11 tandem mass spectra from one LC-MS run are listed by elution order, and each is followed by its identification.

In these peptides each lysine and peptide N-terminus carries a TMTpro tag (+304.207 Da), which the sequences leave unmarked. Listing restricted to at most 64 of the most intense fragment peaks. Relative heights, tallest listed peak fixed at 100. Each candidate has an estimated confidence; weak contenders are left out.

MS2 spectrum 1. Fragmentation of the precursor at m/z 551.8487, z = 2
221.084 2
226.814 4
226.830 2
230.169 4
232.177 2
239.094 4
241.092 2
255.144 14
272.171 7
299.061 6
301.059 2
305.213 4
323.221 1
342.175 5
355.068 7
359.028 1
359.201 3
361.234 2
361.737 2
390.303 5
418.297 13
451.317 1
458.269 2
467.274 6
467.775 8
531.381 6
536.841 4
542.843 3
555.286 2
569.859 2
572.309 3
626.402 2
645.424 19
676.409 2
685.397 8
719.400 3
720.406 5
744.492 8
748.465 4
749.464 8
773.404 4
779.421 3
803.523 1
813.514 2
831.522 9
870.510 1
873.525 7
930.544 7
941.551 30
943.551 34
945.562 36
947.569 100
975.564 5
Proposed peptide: ILNVSPR (99%)
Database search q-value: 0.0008
Matched peaks:
221.084 2 ?
226.814 4 ?
226.830 2 ?
230.169 4 ?
232.177 2 ?
239.094 4 ?
241.092 2 ?
255.144 14 y2-NH3
272.171 7 y2
299.061 6 ?
301.059 2 ?
305.213 4 cleaved tag
323.221 1 ?
342.175 5 y3-NH3
355.068 7 ?
359.028 1 ?
359.201 3 y3
361.234 2 ?
361.737 2 ?
390.303 5 a1
418.297 13 b1
451.317 1 ?
458.269 2 y4
467.274 6 ?
467.775 8 ?
531.381 6 b2
536.841 4 ?
542.843 3 prec-H2O²⁺
555.286 2 y5-NH3
569.859 2 ?
572.309 3 y5
626.402 2 ?
645.424 19 b3
676.409 2 ?
685.397 8 y6
719.400 3 ?
720.406 5 ?
744.492 8 b4
748.465 4 ?
749.464 8 ?
773.404 4 ?
779.421 3 ?
803.523 1 a5
813.514 2 b5-H2O
831.522 9 b5
870.510 1 ?
873.525 7 ?
930.544 7 ?
941.551 30 ?
943.551 34 ?
945.562 36 ?
947.569 100 ?
975.564 5 ?

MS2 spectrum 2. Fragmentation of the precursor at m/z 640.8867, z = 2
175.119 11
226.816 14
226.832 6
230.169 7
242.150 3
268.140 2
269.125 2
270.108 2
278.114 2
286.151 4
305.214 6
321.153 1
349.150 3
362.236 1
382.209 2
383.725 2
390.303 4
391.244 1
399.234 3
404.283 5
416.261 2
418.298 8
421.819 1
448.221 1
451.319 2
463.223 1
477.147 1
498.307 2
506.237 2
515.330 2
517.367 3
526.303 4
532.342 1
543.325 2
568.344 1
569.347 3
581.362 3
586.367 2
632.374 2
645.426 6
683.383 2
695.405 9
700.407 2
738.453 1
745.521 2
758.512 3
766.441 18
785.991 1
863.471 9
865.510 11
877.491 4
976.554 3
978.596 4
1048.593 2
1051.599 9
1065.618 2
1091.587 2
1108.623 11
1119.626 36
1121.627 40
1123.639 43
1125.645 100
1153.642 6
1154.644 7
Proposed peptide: IYNAVLQR (99%)
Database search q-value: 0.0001
Matched peaks:
175.119 11 y1
226.816 14 ?
226.832 6 ?
230.169 7 ?
242.150 3 ?
268.140 2 ?
269.125 2 ?
270.108 2 ?
278.114 2 ?
286.151 4 y2-NH3
305.214 6 cleaved tag
321.153 1 ?
349.150 3 internal YNA
362.236 1 ?
382.209 2 ?
383.725 2 ?
390.303 4 a1
391.244 1 ?
399.234 3 y3-NH3
404.283 5 ?
416.261 2 y3
418.298 8 b1
421.819 1 ?
448.221 1 internal YNAV
451.319 2 ?
463.223 1 ?
477.147 1 ?
498.307 2 y4-NH3
506.237 2 ?
515.330 2 y4
517.367 3 ?
526.303 4 ?
532.342 1 ?
543.325 2 ?
568.344 1 ?
569.347 3 ?
581.362 3 b2
586.367 2 y5
632.374 2 prec-NH3²⁺
645.426 6 ?
683.383 2 y6-NH3
695.405 9 b3
700.407 2 y6
738.453 1 ?
745.521 2 ?
758.512 3 ?
766.441 18 b4
785.991 1 ?
863.471 9 y7
865.510 11 b5
877.491 4 ?
976.554 3 ?
978.596 4 b6
1048.593 2 ?
1051.599 9 ?
1065.618 2 ?
1091.587 2 ?
1108.623 11 ?
1119.626 36 ?
1121.627 40 ?
1123.639 43 ?
1125.645 100 ?
1153.642 6 ?
1154.644 7 ?

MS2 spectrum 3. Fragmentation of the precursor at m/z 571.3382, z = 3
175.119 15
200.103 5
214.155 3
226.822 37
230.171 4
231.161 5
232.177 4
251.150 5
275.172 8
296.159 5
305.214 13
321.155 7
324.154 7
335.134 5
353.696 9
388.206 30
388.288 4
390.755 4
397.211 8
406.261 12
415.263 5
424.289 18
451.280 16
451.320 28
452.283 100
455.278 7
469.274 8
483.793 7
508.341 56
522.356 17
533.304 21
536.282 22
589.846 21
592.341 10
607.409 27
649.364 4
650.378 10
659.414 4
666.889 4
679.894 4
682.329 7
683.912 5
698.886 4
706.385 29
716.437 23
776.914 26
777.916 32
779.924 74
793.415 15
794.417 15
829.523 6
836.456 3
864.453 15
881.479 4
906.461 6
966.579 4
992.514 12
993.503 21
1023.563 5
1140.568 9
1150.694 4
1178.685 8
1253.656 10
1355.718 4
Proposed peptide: TWNSAQLVGK (99%)
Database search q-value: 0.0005
Matched peaks:
175.119 15 ?
200.103 5 ?
214.155 3 ?
226.822 37 ?
230.171 4 ?
231.161 5 ?
232.177 4 ?
251.150 5 ?
275.172 8 ?
296.159 5 ?
305.214 13 cleaved tag
321.155 7 ?
324.154 7 ?
335.134 5 ?
353.696 9 ?
388.206 30 ?
388.288 4 ?
390.755 4 ?
397.211 8 ?
406.261 12 b1
415.263 5 ?
424.289 18 ?
451.280 16 ?
451.320 28 y1
452.283 100 ?
455.278 7 ?
469.274 8 ?
483.793 7 ?
508.341 56 y2
522.356 17 ?
533.304 21 ?
536.282 22 ?
589.846 21 ?
592.341 10 b2
607.409 27 y3
649.364 4 ?
650.378 10 ?
659.414 4 ?
666.889 4 ?
679.894 4 ?
682.329 7 ?
683.912 5 ?
698.886 4 ?
706.385 29 b3
716.437 23 ?
776.914 26 ?
777.916 32 ?
779.924 74 ?
793.415 15 b4
794.417 15 b4+i
829.523 6 ?
836.456 3 a5
864.453 15 b5
881.479 4 ?
906.461 6 ?
966.579 4 ?
992.514 12 b6
993.503 21 ?
1023.563 5 ?
1140.568 9 ?
1150.694 4 ?
1178.685 8 ?
1253.656 10 ?
1355.718 4 ?
Probably mixed in: FPPEPNGYLHLGHAK (4+), giving y2 (522.356), y3 (659.414), y4 (716.437), y5 (829.523), y6 (966.579)

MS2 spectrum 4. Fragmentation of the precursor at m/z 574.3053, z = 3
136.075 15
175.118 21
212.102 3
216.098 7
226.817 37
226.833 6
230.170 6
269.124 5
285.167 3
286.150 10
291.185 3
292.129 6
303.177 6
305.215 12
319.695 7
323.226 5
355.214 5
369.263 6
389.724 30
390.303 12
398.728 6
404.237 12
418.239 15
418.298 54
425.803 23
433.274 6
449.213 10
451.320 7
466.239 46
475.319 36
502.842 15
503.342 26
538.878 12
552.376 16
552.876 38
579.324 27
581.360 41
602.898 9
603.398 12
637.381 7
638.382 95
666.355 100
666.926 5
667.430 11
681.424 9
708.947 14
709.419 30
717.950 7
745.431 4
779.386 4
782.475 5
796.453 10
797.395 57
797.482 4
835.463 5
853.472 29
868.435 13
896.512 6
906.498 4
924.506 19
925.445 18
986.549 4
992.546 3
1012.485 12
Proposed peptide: LYGASGAMSIYQR (99%)
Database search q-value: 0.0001
Matched peaks:
136.075 15 imm(Y)
175.118 21 y1
212.102 3 ?
216.098 7 internal GAS
226.817 37 ?
226.833 6 ?
230.170 6 ?
269.124 5 ?
285.167 3 y2-H2O
286.150 10 y2-NH3
291.185 3 ?
292.129 6 internal YQ
303.177 6 y2
305.215 12 cleaved tag
319.695 7 ?
323.226 5 ?
355.214 5 ?
369.263 6 ?
389.724 30 ?
390.303 12 a1
398.728 6 ?
404.237 12 ?
418.239 15 ?
418.298 54 b1
425.803 23 ?
433.274 6 ?
449.213 10 y3-NH3
451.320 7 ?
466.239 46 y3
475.319 36 ?
502.842 15 ?
503.342 26 ?
538.878 12 ?
552.376 16 ?
552.876 38 ?
579.324 27 y4
581.360 41 b2
602.898 9 ?
603.398 12 ?
637.381 7 ?
638.382 95 b3
666.355 100 y5
666.926 5 ?
667.430 11 ?
681.424 9 a4
708.947 14 ?
709.419 30 b4
717.950 7 ?
745.431 4 ?
779.386 4 y6-H2O
782.475 5 ?
796.453 10 b5
797.395 57 y6
797.482 4 ?
835.463 5 b6-H2O
853.472 29 b6
868.435 13 y7
896.512 6 a7
906.498 4 b7-H2O
924.506 19 b7
925.445 18 ?
986.549 4 ?
992.546 3 ?
1012.485 12 y9

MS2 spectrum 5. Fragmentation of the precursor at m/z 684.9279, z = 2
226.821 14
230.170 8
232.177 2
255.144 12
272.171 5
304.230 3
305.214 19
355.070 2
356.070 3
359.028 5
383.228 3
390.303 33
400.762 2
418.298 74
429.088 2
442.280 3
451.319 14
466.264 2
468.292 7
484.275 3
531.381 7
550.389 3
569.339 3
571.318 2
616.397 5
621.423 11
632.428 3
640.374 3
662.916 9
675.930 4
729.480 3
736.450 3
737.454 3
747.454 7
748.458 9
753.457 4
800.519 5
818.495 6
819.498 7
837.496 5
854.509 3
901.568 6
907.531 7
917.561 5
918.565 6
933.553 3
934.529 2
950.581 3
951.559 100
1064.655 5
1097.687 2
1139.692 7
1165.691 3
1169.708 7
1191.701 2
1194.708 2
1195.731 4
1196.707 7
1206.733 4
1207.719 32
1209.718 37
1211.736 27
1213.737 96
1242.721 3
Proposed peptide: IPTIATPVPR (99%)
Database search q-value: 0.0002
Matched peaks:
226.821 14 ?
230.170 8 ?
232.177 2 ?
255.144 12 y2-NH3
272.171 5 y2
304.230 3 ?
305.214 19 cleaved tag
355.070 2 ?
356.070 3 ?
359.028 5 ?
383.228 3 internal PTIA
390.303 33 a1
400.762 2 ?
418.298 74 b1
429.088 2 ?
442.280 3 ?
451.319 14 ?
466.264 2 ?
468.292 7 y4
484.275 3 internal PTIAT
531.381 7 ?
550.389 3 ?
569.339 3 y5
571.318 2 ?
616.397 5 b3
621.423 11 ?
632.428 3 ?
640.374 3 y6
662.916 9 ?
675.930 4 ?
729.480 3 b4
736.450 3 ?
737.454 3 ?
747.454 7 ?
748.458 9 ?
753.457 4 y7
800.519 5 b5
818.495 6 ?
819.498 7 ?
837.496 5 ?
854.509 3 y8
901.568 6 b6
907.531 7 ?
917.561 5 ?
918.565 6 ?
933.553 3 y9-H2O
934.529 2 y9-NH3
950.581 3 ?
951.559 100 y9
1064.655 5 ?
1097.687 2 b8
1139.692 7 ?
1165.691 3 ?
1169.708 7 ?
1191.701 2 ?
1194.708 2 ?
1195.731 4 ?
1196.707 7 ?
1206.733 4 ?
1207.719 32 ?
1209.718 37 ?
1211.736 27 ?
1213.737 96 ?
1242.721 3 ?
Probably mixed in: LLTDAVK (2+), giving y1 (451.319), b2 (531.381), y2 (550.389), y3 (621.423), b3 (632.428), y4 (736.450), b4 (747.454), b5 (818.495), y5 (837.496), b6 (917.561), y6 (950.581)

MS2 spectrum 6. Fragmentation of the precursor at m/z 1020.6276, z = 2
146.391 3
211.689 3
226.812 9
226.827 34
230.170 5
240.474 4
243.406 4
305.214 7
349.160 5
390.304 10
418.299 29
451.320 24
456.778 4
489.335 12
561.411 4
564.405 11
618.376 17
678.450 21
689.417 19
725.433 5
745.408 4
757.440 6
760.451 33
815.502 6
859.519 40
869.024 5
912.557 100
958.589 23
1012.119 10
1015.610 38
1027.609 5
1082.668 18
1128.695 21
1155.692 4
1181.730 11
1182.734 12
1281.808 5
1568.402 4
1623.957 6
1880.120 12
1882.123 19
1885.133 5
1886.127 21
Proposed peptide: IAEAAVVGIPHNIK (99%)
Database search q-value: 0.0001
Matched peaks:
146.391 3 ?
211.689 3 ?
226.812 9 ?
226.827 34 ?
230.170 5 ?
240.474 4 ?
243.406 4 ?
305.214 7 cleaved tag
349.160 5 internal PHN
390.304 10 a1
418.299 29 b1
451.320 24 y1
456.778 4 ?
489.335 12 b2
561.411 4 ?
564.405 11 y2
618.376 17 b3
678.450 21 y3
689.417 19 b4
725.433 5 ?
745.408 4 ?
757.440 6 ?
760.451 33 b5
815.502 6 y4
859.519 40 b6
869.024 5 ?
912.557 100 y5
958.589 23 b7
1012.119 10 prec-NH3²⁺
1015.610 38 b8
1027.609 5 ?
1082.668 18 y7
1128.695 21 b9
1155.692 4 ?
1181.730 11 y8
1182.734 12 y8+i
1281.808 5 ?
1568.402 4 ?
1623.957 6 ?
1880.120 12 ?
1882.123 19 ?
1885.133 5 ?
1886.127 21 ?

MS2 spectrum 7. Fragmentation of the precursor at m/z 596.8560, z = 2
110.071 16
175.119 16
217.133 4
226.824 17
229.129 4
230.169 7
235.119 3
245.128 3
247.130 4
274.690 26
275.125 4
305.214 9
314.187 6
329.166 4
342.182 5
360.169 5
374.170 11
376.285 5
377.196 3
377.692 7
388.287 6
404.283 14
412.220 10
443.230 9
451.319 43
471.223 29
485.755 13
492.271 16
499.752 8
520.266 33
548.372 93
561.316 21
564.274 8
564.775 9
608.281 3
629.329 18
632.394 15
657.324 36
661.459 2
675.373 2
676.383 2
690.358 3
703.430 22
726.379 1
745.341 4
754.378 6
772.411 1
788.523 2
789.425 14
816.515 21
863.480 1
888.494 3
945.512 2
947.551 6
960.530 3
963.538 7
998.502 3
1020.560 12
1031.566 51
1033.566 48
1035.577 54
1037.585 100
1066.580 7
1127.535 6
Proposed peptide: VVEALMAR (99%)
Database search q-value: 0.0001
Matched peaks:
110.071 16 ?
175.119 16 y1
217.133 4 ?
226.824 17 ?
229.129 4 y2-NH3
230.169 7 ?
235.119 3 ?
245.128 3 ?
247.130 4 ?
274.690 26 ?
275.125 4 ?
305.214 9 cleaved tag
314.187 6 ?
329.166 4 ?
342.182 5 ?
360.169 5 y3-NH3
374.170 11 ?
376.285 5 a1
377.196 3 y3
377.692 7 ?
388.287 6 ?
404.283 14 b1
412.220 10 ?
443.230 9 ?
451.319 43 ?
471.223 29 ?
485.755 13 ?
492.271 16 ?
499.752 8 ?
520.266 33 ?
548.372 93 ?
561.316 21 y5
564.274 8 ?
564.775 9 ?
608.281 3 ?
629.329 18 ?
632.394 15 b3
657.324 36 ?
661.459 2 ?
675.373 2 ?
676.383 2 ?
690.358 3 y6
703.430 22 b4
726.379 1 ?
745.341 4 ?
754.378 6 ?
772.411 1 ?
788.523 2 a5
789.425 14 y7
816.515 21 b5
863.480 1 ?
888.494 3 ?
945.512 2 ?
947.551 6 b6
960.530 3 ?
963.538 7 ?
998.502 3 ?
1020.560 12 ?
1031.566 51 ?
1033.566 48 ?
1035.577 54 ?
1037.585 100 ?
1066.580 7 ?
1127.535 6 ?

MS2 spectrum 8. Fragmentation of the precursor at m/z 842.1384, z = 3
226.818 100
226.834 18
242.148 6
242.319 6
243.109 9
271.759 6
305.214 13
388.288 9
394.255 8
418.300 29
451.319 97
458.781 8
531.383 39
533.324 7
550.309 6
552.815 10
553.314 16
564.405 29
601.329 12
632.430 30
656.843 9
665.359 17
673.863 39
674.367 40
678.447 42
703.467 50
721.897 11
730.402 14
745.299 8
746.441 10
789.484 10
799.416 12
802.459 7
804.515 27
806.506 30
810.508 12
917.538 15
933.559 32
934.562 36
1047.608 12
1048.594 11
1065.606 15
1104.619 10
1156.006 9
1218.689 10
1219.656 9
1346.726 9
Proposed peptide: LITATENGNQLMQQNIK (99%)
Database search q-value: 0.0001
Matched peaks:
226.818 100 ?
226.834 18 ?
242.148 6 internal QL
242.319 6 ?
243.109 9 internal NQ
271.759 6 ?
305.214 13 cleaved tag
388.288 9 ?
394.255 8 ?
418.300 29 b1
451.319 97 y1
458.781 8 ?
531.383 39 b2
533.324 7 ?
550.309 6 ?
552.815 10 ?
553.314 16 ?
564.405 29 y2
601.329 12 ?
632.430 30 b3
656.843 9 ?
665.359 17 ?
673.863 39 ?
674.367 40 ?
678.447 42 y3
703.467 50 b4
721.897 11 ?
730.402 14 ?
745.299 8 ?
746.441 10 ?
789.484 10 y4-NH3
799.416 12 ?
802.459 7 ?
804.515 27 b5
806.506 30 y4
810.508 12 ?
917.538 15 y5-NH3
933.559 32 b6
934.562 36 y5
1047.608 12 b7
1048.594 11 ?
1065.606 15 y6
1104.619 10 b8
1156.006 9 ?
1218.689 10 ?
1219.656 9 ?
1346.726 9 b10

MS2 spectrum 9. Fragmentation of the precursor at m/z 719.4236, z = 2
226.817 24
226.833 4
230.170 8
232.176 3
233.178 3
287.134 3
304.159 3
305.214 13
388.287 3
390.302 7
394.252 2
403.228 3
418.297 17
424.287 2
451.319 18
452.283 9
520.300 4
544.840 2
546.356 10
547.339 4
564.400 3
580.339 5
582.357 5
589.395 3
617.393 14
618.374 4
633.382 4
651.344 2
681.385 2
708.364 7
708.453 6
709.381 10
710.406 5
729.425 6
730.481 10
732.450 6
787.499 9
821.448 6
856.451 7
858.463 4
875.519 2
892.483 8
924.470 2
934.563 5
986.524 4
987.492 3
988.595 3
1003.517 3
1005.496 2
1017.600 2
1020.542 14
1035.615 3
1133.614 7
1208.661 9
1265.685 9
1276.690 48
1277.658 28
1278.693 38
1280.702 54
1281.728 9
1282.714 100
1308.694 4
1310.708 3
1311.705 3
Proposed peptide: LQAIGFTVER (99%)
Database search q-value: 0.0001
Matched peaks:
226.817 24 ?
226.833 4 ?
230.170 8 ?
232.176 3 ?
233.178 3 ?
287.134 3 y2-NH3
304.159 3 y2
305.214 13 cleaved tag
388.287 3 ?
390.302 7 a1
394.252 2 ?
403.228 3 y3
418.297 17 b1
424.287 2 ?
451.319 18 ?
452.283 9 ?
520.300 4 ?
544.840 2 ?
546.356 10 b2
547.339 4 ?
564.400 3 ?
580.339 5 ?
582.357 5 ?
589.395 3 a3
617.393 14 b3
618.374 4 ?
633.382 4 ?
651.344 2 y5
681.385 2 ?
708.364 7 y6
708.453 6 ?
709.381 10 ?
710.406 5 prec-H2O²⁺
729.425 6 ?
730.481 10 b4
732.450 6 ?
787.499 9 b5
821.448 6 y7
856.451 7 ?
858.463 4 ?
875.519 2 ?
892.483 8 y8
924.470 2 ?
934.563 5 b6
986.524 4 ?
987.492 3 ?
988.595 3 ?
1003.517 3 y9-NH3
1005.496 2 ?
1017.600 2 b7-H2O
1020.542 14 y9
1035.615 3 b7
1133.614 7 ?
1208.661 9 ?
1265.685 9 ?
1276.690 48 ?
1277.658 28 ?
1278.693 38 ?
1280.702 54 ?
1281.728 9 ?
1282.714 100 ?
1308.694 4 ?
1310.708 3 ?
1311.705 3 ?

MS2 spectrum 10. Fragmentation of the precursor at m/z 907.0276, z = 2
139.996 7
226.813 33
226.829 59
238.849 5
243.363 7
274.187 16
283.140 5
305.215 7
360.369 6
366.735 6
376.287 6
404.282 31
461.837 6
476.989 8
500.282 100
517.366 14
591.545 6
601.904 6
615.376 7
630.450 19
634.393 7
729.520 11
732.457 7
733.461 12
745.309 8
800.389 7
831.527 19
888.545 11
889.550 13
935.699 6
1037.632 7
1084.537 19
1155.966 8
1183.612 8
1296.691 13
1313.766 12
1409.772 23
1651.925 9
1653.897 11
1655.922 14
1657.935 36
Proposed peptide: VILVGNLGQDPEVR (99%)
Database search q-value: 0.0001
Matched peaks:
139.996 7 ?
226.813 33 ?
226.829 59 ?
238.849 5 ?
243.363 7 ?
274.187 16 y2
283.140 5 ?
305.215 7 cleaved tag
360.369 6 ?
366.735 6 ?
376.287 6 a1
404.282 31 b1
461.837 6 ?
476.989 8 ?
500.282 100 y4
517.366 14 b2
591.545 6 ?
601.904 6 ?
615.376 7 ?
630.450 19 b3
634.393 7 ?
729.520 11 b4
732.457 7 ?
733.461 12 ?
745.309 8 ?
800.389 7 y7
831.527 19 ?
888.545 11 ?
889.550 13 ?
935.699 6 ?
1037.632 7 ?
1084.537 19 y10
1155.966 8 ?
1183.612 8 y11
1296.691 13 y12
1313.766 12 b10
1409.772 23 y13
1651.925 9 ?
1653.897 11 ?
1655.922 14 ?
1657.935 36 ?

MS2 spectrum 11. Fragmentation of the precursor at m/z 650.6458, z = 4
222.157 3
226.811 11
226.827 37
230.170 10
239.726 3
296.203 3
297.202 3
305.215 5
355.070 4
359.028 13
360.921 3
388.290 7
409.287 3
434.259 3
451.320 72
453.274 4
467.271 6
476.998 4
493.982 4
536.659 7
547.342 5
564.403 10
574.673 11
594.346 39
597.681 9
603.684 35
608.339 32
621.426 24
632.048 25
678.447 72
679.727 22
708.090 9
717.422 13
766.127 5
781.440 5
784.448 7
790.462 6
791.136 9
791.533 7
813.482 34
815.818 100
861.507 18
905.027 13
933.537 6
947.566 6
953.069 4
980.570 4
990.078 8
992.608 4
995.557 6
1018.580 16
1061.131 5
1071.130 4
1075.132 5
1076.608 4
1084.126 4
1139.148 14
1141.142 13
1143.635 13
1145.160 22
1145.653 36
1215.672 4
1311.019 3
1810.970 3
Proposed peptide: TRELEKLENSLGGIK (99%)
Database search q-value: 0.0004
Matched peaks:
222.157 3 ?
226.811 11 ?
226.827 37 ?
230.170 10 ?
239.726 3 ?
296.203 3 ?
297.202 3 ?
305.215 5 cleaved tag
355.070 4 ?
359.028 13 ?
360.921 3 ?
388.290 7 ?
409.287 3 ?
434.259 3 ?
451.320 72 y1
453.274 4 ?
467.271 6 b5²⁺
476.998 4 ?
493.982 4 ?
536.659 7 b8³⁺
547.342 5 ?
564.403 10 y2
574.673 11 b9³⁺
594.346 39 ?
597.681 9 ?
603.684 35 b10³⁺
608.339 32 ?
621.426 24 y3
632.048 25 ?
678.447 72 y4
679.727 22 ?
708.090 9 ?
717.422 13 ?
766.127 5 ?
781.440 5 ?
784.448 7 ?
790.462 6 ?
791.136 9 ?
791.533 7 y5
813.482 34 ?
815.818 100 ?
861.507 18 b9²⁺
905.027 13 b10²⁺
933.537 6 b5
947.566 6 ?
953.069 4 ?
980.570 4 ?
990.078 8 b12²⁺
992.608 4 y7
995.557 6 ?
1018.580 16 b13²⁺
1061.131 5 ?
1071.130 4 ?
1075.132 5 b14²⁺
1076.608 4 ?
1084.126 4 ?
1139.148 14 ?
1141.142 13 ?
1143.635 13 ?
1145.160 22 ?
1145.653 36 ?
1215.672 4 ?
1311.019 3 ?
1810.970 3 ?

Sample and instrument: Protease: trypsin. Note that the instrument was Orbitrap Fusion Lumos.